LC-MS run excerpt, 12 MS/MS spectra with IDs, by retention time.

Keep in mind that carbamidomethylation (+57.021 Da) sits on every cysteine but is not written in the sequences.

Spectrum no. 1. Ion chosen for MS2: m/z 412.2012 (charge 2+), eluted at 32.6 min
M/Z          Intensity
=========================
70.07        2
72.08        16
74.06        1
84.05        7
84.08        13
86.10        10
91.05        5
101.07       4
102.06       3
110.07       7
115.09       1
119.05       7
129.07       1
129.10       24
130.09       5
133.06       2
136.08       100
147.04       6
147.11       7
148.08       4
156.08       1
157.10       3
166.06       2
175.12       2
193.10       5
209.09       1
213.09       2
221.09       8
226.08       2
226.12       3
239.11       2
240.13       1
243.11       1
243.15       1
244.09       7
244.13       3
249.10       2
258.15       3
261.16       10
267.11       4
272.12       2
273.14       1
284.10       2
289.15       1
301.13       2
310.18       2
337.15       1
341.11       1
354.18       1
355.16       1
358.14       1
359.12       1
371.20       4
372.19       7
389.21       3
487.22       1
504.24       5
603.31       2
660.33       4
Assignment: YGVDQNK 0.99
Molecular formula: C35H54N10O13
Calculated monoisotopic mass: 822.3872 Da
Source protein: Type II NADH:quinone oxidoreductase (SAV0941, Q99VE0)
Interpreted peaks: 147.11 (y1); 261.16 (y2); 389.21 (y3); 504.24 (y4); 603.31 (y5); 660.33 (y6); 221.09 (b2); 129.10 (y1-H2O); 130.09 (y1-NH3); 243.15 (y2-H2O); 244.13 (y2-NH3); 371.20 (y3-H2O); 372.19 (y3-NH3); 487.22 (y4-NH3); 193.10 (a2); 157.10 (int(GV)); 243.11 (int(QN)); 244.09 (int(DQ)); 272.12 (int(GVD)); 358.14 (int(DQN)); 72.08 (V immonium); 84.05 (Q-NH3 immonium); 84.08 (K-NH3 immonium); 101.07 (Q immonium); 136.08 (Y immonium)

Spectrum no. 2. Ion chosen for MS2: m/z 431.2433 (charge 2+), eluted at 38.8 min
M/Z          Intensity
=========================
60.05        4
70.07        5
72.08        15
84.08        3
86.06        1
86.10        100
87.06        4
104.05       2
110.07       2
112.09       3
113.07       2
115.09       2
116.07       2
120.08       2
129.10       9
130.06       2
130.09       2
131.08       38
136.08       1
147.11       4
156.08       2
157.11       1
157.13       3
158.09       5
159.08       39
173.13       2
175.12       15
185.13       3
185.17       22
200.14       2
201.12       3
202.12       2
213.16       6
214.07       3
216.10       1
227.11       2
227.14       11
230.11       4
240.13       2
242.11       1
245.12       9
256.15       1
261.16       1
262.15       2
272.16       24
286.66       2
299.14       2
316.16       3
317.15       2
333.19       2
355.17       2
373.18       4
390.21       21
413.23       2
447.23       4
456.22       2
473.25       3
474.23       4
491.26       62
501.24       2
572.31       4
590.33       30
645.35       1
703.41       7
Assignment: SALVTGASR 0.99
Molecular formula: C35H64N12O13
Calculated monoisotopic mass: 860.4716 Da
Source protein: 3-oxoacyl-[acyl-carrier-protein] reductase FabG (fabG, P0A0H9)
Interpreted peaks: 175.12 (y1); 262.15 (y2); 333.19 (y3); 390.21 (y4); 491.26 (y5); 590.33 (y6); 703.41 (y7); 159.08 (b2); 272.16 (b3); 157.11 (y1-H2O); 158.09 (y1-NH3); 245.12 (y2-NH3); 316.16 (y3-NH3); 373.18 (y4-NH3); 473.25 (y5-H2O); 474.23 (y5-NH3); 572.31 (y6-H2O); 286.66 (y6-H2O++); 60.05 (a1); 131.08 (a2); 157.13 (int(AL-CO)); 173.13 (int(VT-CO)); 185.13 (int(AL)); 185.17 (int(LV-CO)); 201.12 (int(VT)); 213.16 (int(LV)); 216.10 (int(GAS)); 230.11 (int(TGA)); 317.15 (int(TGAS)); 72.08 (V immonium); 86.10 (L/I immonium); 112.09 (R-NH3 immonium)

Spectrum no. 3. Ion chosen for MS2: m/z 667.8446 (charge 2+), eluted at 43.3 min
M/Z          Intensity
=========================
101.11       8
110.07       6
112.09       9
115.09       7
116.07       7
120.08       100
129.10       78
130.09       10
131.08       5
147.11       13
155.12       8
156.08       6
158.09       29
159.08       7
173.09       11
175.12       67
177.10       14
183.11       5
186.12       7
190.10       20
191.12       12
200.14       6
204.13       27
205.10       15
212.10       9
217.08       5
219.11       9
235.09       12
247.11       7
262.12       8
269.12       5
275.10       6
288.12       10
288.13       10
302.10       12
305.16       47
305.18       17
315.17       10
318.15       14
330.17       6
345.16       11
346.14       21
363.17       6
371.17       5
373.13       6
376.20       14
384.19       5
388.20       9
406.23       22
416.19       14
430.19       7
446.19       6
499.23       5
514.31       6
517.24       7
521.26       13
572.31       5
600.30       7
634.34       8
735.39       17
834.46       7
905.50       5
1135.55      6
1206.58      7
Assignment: KADDAVTLDTTGK 0.99
Molecular formula: C55H95N15O23
Calculated monoisotopic mass: 1333.6725 Da
Source protein: Cytidylate kinase (cmk, P63805)
Interpreted peaks: 147.11 (y1); 204.13 (y2); 305.18 (y3); 406.23 (y4); 521.26 (y5); 634.34 (y6); 735.39 (y7); 834.46 (y8); 905.50 (y9); 1135.55 (y11); 1206.58 (y12); 200.14 (b2); 315.17 (b3); 430.19 (b4); 600.30 (b6); 129.10 (y1-H2O); 130.09 (y1-NH3); 186.12 (y2-H2O); 183.11 (b2-NH3); 101.11 (a1); 572.31 (a6); 302.10 (int(ADD)); 330.17 (int(TLD)); 373.13 (int(ADDA))

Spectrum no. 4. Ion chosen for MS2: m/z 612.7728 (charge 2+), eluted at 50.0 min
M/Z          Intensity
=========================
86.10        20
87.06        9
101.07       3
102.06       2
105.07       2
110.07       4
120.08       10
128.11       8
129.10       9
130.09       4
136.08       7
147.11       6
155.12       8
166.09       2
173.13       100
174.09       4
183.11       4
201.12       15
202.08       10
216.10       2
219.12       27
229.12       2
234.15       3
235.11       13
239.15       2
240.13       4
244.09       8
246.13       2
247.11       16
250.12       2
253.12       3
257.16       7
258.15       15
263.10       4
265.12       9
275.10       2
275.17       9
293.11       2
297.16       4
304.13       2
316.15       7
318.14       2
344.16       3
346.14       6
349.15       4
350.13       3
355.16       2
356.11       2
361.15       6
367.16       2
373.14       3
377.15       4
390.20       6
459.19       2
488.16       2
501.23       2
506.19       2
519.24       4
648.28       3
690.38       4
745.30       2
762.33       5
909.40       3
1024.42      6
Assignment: SIDFNEEDQK 0.99
Molecular formula: C51H77N13O22
Calculated monoisotopic mass: 1223.5306 Da
Interpreted peaks: 147.11 (y1); 275.17 (y2); 390.20 (y3); 519.24 (y4); 648.28 (y5); 762.33 (y6); 909.40 (y7); 1024.42 (y8); 201.12 (b2); 316.15 (b3); 129.10 (y1-H2O); 130.09 (y1-NH3); 257.16 (y2-H2O); 258.15 (y2-NH3); 501.23 (y4-H2O); 745.30 (y6-NH3); 183.11 (b2-H2O); 173.13 (a2); 216.10 (int(NE-CO)); 229.12 (int(ID)); 235.11 (int(DF-CO)); 244.09 (int(NE)); 263.10 (int(DF)); 373.14 (int(NEE)); 377.15 (int(DFN)); 488.16 (int(NEED)); 506.19 (int(DFNE)); 86.10 (L/I immonium); 87.06 (N immonium); 101.07 (Q immonium); 102.06 (E immonium); 120.08 (F immonium)

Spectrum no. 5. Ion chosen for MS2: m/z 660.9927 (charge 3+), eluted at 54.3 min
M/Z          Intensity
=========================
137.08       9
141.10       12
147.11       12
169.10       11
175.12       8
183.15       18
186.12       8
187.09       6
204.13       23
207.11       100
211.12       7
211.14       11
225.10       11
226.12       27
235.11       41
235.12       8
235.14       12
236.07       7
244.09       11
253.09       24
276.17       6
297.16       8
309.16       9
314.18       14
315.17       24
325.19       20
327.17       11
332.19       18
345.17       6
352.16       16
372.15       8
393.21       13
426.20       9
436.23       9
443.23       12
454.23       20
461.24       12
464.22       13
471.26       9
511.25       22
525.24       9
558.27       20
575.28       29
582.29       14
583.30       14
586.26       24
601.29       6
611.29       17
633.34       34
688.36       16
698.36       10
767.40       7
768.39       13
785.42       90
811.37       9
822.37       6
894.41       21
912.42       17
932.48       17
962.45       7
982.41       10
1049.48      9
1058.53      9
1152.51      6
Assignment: AYVDHPQTHFPLNEQGK 0.99
Molecular formula: C89H129N25O27
Calculated monoisotopic mass: 1979.9490 Da
Source protein: 33 kDa chaperonin (hslO, P64400)
Interpreted peaks: 147.11 (y1); 204.13 (y2); 332.19 (y3); 461.24 (y4); 575.28 (y5); 688.36 (y6); 785.42 (y7); 393.21 (y7++); 932.48 (y8); 698.36 (y12++); 235.11 (b2); 586.26 (b5); 811.37 (b7); 912.42 (b8); 1049.48 (b9); 525.24 (b9++); 186.12 (y2-H2O); 314.18 (y3-H2O); 315.17 (y3-NH3); 443.23 (y4-H2O); 767.40 (y7-H2O); 768.39 (y7-NH3); 894.41 (b8-H2O); 207.11 (a2); 558.27 (a5); 183.15 (int(PL-CO)); 211.14 (int(PL)); 225.10 (int(DH-CO)); 226.12 (int(PQ)); 235.12 (int(HP)); 244.09 (int(NE)); 253.09 (int(DH)); 309.16 (int(PQT-H2O)); 325.19 (int(PLN)); 327.17 (int(PQT)); 352.16 (int(VDH)); 372.15 (int(NEQ)); 454.23 (int(PLNE)); 464.22 (int(HPQT)); 582.29 (int(PLNEQ)); 611.29 (int(PQTHF))

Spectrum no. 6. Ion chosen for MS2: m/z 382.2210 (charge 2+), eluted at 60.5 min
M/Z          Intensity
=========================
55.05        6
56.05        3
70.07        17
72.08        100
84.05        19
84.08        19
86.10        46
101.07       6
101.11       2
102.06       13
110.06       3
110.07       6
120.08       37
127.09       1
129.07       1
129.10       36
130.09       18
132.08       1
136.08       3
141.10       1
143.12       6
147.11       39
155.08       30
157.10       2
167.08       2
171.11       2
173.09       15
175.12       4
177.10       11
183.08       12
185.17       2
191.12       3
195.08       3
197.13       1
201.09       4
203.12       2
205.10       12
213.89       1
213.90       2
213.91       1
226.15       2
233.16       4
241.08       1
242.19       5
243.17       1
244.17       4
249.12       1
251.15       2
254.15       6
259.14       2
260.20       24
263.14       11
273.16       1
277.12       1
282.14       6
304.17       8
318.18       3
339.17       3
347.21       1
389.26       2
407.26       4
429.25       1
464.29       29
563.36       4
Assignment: EAVGFLK 0.99
Molecular formula: C36H58N8O10
Calculated monoisotopic mass: 762.4276 Da
Source protein: Dihydrolipoyllysine-residue succinyltransferase component of 2-oxoglutarate dehydrogenase complex (odhB, Q99U75)
Interpreted peaks: 147.11 (y1); 260.20 (y2); 407.26 (y3); 464.29 (y4); 563.36 (y5); 201.09 (b2); 129.10 (y1-H2O); 130.09 (y1-NH3); 242.19 (y2-H2O); 243.17 (y2-NH3); 389.26 (y3-H2O); 183.08 (b2-H2O); 282.14 (b3-H2O); 339.17 (b4-H2O); 102.06 (a1); 173.09 (a2); 143.12 (int(AV-CO)); 157.10 (int(VG)); 171.11 (int(AV)); 177.10 (int(GF-CO)); 205.10 (int(GF)); 304.17 (int(VGF)); 318.18 (int(GFL)); 72.08 (V immonium); 84.05 (E-H2O immonium); 84.08 (K-NH3 immonium); 86.10 (L/I immonium); 101.11 (K immonium); 120.08 (F immonium)

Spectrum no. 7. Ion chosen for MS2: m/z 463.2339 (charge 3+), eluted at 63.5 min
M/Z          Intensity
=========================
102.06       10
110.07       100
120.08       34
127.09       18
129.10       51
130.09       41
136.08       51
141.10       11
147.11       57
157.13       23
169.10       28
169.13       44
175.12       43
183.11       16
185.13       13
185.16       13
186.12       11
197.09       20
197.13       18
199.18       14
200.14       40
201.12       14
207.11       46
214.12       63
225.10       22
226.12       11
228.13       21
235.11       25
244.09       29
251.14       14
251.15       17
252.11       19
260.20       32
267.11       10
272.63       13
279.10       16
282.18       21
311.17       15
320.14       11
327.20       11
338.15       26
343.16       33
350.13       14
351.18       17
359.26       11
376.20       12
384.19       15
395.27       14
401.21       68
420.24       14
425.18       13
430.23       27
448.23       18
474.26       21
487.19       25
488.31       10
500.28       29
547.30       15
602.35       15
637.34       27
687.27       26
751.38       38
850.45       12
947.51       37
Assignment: AEHSFDVNEVIK 0.99
Molecular formula: C61H94N16O21
Calculated monoisotopic mass: 1386.6779 Da
Source protein: Probable cysteine desulfurase (csd, P63518)
Interpreted peaks: 147.11 (y1); 260.20 (y2); 359.26 (y3); 488.31 (y4); 602.35 (y5); 338.15 (b3); 425.18 (b4); 687.27 (b6); 129.10 (y1-H2O); 130.09 (y1-NH3); 320.14 (b3-H2O); 343.16 (int(VNE)); 350.13 (int(SFD)); 487.19 (int(HSFD)); 102.06 (E immonium); 110.07 (H immonium); 120.08 (F immonium)

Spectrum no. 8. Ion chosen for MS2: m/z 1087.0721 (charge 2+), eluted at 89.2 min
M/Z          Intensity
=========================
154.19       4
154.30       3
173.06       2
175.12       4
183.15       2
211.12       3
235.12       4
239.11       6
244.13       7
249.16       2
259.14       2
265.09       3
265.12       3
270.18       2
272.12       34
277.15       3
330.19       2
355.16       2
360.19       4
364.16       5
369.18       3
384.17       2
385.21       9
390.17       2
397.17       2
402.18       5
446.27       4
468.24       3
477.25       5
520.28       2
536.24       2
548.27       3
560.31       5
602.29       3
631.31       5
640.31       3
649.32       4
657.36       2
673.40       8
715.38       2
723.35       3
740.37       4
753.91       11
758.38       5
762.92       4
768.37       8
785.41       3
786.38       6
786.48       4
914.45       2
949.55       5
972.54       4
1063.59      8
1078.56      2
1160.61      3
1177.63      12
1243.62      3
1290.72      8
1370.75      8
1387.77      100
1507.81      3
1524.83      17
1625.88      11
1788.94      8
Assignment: DGVIYTHPINNYILNGITR 0.99
Molecular formula: C98H153N27O29
Calculated monoisotopic mass: 2172.1328 Da
Source protein: D-alanine aminotransferase (dat, P63511)
Interpreted peaks: 175.12 (y1); 446.27 (y4); 560.31 (y5); 673.40 (y6); 786.48 (y7); 949.55 (y8); 1063.59 (y9); 1177.63 (y10); 1290.72 (y11); 1387.77 (y12); 1524.83 (y13); 762.92 (y13++); 1625.88 (y14); 1788.94 (y15); 173.06 (b2); 272.12 (b3); 385.21 (b4); 548.27 (b5); 649.32 (b6); 786.38 (b7); 259.14 (y2-NH3); 1160.61 (y10-NH3); 1370.75 (y12-NH3); 1507.81 (y13-NH3); 753.91 (y13-H2O++); 631.31 (b6-H2O); 768.37 (b7-H2O); 244.13 (a3); 520.28 (a5); 758.38 (a7); 1078.56 (precursor-NH3++); 211.12 (int(TH-CO)); 235.12 (int(HP)); 239.11 (int(TH)); 249.16 (int(IY-CO)); 265.12 (int(YT)); 270.18 (int(GVI)); 277.15 (int(IY)); 384.17 (int(YTH-H2O)); 402.18 (int(YTH)); 602.29 (int(PINNY)); 715.38 (int(PINNYI))

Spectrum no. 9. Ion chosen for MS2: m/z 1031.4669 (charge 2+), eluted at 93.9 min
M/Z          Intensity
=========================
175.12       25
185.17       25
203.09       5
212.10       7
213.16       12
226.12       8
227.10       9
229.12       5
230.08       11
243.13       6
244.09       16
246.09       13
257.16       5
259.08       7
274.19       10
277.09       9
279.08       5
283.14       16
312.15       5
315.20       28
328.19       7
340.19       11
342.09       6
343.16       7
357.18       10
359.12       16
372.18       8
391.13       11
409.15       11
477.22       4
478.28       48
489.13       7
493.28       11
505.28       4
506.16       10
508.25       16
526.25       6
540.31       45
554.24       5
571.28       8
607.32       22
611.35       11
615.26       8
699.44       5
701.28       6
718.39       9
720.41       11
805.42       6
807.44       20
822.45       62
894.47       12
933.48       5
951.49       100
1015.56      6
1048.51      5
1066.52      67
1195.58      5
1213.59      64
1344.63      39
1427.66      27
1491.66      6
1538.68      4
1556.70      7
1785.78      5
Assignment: VLDNEM[Oxidation]MFDGSSIEGFVR 0.99
Molecular formula: C88H136N22O31S2
Calculated monoisotopic mass: 2060.9183 Da
Interpreted peaks: 175.12 (y1); 274.19 (y2); 478.28 (y4); 607.32 (y5); 720.41 (y6); 807.44 (y7); 894.47 (y8); 951.49 (y9); 1066.52 (y10); 1213.59 (y11); 1344.63 (y12); 1491.66 (y13); 213.16 (b2); 328.19 (b3); 571.28 (b5); 257.16 (y2-NH3); 933.48 (y9-H2O); 1048.51 (y10-H2O); 1195.58 (y11-H2O); 1427.66 (y13-CH4SO); 1556.70 (y14-CH4SO); 1785.78 (y16-CH4SO); 554.24 (b5-NH3); 701.28 (b6-NH3); 185.17 (a2); 229.12 (int(LD)); 230.08 (int(DN)); 243.13 (int(IE)); 244.09 (int(NE)); 259.08 (int(EM[Oxidation]-H2O)); 277.09 (int(EM[Oxidation])); 279.08 (int(M[Oxidation]M)); 343.16 (int(LDN)); 359.12 (int(DNE)); 391.13 (int(NEM[Oxidation])); 506.16 (int(DNEM[Oxidation]))

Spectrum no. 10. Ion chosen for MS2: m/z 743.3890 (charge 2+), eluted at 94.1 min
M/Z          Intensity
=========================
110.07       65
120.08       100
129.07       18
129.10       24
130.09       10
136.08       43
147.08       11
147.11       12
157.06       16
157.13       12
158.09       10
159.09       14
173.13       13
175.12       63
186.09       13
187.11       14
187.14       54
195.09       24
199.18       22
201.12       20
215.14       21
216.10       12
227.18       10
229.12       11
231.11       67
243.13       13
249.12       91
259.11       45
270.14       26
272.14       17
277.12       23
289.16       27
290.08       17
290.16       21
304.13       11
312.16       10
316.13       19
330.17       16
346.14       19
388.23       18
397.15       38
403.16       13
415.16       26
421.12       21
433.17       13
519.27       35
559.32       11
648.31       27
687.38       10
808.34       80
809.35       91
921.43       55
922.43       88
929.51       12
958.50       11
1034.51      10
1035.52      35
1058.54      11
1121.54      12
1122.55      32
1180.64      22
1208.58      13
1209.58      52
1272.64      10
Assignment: WEVLNGIDAELAR 0.90
Molecular formula: C66H104N18O21
Calculated monoisotopic mass: 1484.7623 Da
Interpreted peaks: 175.12 (y1); 559.32 (y5); 958.50 (y9); 316.13 (b2); 158.09 (y1-NH3); 159.09 (W immonium)

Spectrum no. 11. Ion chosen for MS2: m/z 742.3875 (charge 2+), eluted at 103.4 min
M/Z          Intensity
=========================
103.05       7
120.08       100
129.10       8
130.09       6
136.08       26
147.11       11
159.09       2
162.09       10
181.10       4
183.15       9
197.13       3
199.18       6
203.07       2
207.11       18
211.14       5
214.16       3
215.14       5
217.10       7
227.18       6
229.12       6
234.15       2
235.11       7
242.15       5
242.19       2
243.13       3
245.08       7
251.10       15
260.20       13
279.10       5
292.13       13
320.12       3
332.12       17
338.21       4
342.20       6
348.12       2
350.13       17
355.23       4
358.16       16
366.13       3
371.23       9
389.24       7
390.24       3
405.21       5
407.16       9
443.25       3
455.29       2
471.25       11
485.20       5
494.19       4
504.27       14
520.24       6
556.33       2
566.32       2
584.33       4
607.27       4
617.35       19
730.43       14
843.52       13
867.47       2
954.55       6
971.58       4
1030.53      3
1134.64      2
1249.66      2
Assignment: FSDYQLILDELK 0.99
Molecular formula: C69H106N14O22
Calculated monoisotopic mass: 1482.7606 Da
Interpreted peaks: 147.11 (y1); 260.20 (y2); 389.24 (y3); 504.27 (y4); 617.35 (y5); 730.43 (y6); 843.52 (y7); 971.58 (y8); 1134.64 (y9); 1249.66 (y10); 235.11 (b2); 350.13 (b3); 129.10 (y1-H2O); 130.09 (y1-NH3); 242.19 (y2-H2O); 371.23 (y3-H2O); 954.55 (y8-NH3); 217.10 (b2-H2O); 332.12 (b3-H2O); 207.11 (a2); 199.18 (int(LI-CO)); 203.07 (int(SD)); 214.16 (int(QL-CO)); 215.14 (int(EL-CO)); 227.18 (int(LI)); 229.12 (int(LD)); 242.15 (int(QL)); 243.13 (int(EL)); 245.08 (int(DE)); 251.10 (int(DY-CO)); 279.10 (int(DY)); 292.13 (int(YQ)); 342.20 (int(ILD)); 348.12 (int(SDY-H2O)); 355.23 (int(QLI)); 358.16 (int(LDE)); 366.13 (int(SDY)); 405.21 (int(YQL)); 407.16 (int(DYQ)); 455.29 (int(LILD)); 471.25 (int(ILDE)); 494.19 (int(SDYQ)); 520.24 (int(DYQL)); 120.08 (F immonium); 136.08 (Y immonium)

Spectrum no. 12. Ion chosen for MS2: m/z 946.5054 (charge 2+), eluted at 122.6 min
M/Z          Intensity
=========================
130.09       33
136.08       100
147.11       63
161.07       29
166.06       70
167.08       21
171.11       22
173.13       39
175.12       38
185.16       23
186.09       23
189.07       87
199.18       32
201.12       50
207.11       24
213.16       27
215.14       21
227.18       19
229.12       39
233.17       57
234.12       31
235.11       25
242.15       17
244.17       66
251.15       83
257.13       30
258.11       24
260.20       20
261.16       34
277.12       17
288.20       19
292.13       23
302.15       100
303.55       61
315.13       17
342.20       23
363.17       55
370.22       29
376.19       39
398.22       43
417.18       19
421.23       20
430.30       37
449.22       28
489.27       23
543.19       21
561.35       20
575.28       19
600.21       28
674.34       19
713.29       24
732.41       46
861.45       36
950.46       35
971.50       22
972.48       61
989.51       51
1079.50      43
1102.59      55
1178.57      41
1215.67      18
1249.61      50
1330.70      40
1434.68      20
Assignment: GMLFLDLIQEGNMGLIK 0.99
Molecular formula: C85H142N20O24S2
Calculated monoisotopic mass: 1890.9947 Da
Source protein: RNA polymerase sigma factor SigA (sigA, P0A0I8)
Interpreted peaks: 147.11 (y1); 260.20 (y2); 430.30 (y4); 561.35 (y5); 732.41 (y7); 861.45 (y8); 989.51 (y9); 1102.59 (y10); 1215.67 (y11); 1330.70 (y12); 189.07 (b2); 302.15 (b3); 449.22 (b4); 130.09 (y1-NH3); 971.50 (y9-H2O); 972.48 (y9-NH3); 161.07 (a2); 421.23 (a4); 315.13 (int(QEG)); 342.20 (int(LDL)); 376.19 (int(FLD)); 489.27 (int(LFLD))
Another precursor seems to contribute: SLEEGQAVEFEVVEGDR (2+), giving 175.12 (y1); 201.12 (b2); 575.28 (y5); 950.46 (y8); 1079.50 (y9); 1178.57 (y10); 1249.61 (y11); 1434.68 (y13)

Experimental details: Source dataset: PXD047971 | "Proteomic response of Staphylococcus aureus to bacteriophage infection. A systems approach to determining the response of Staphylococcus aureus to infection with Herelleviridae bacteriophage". Organism: Staphylococcus aureus. Conditions of this sample: strain: SA191REV (sequence type 239); material: cells; medium: LB. Proteolytic enzyme: trypsin. Run on Q Exactive HF.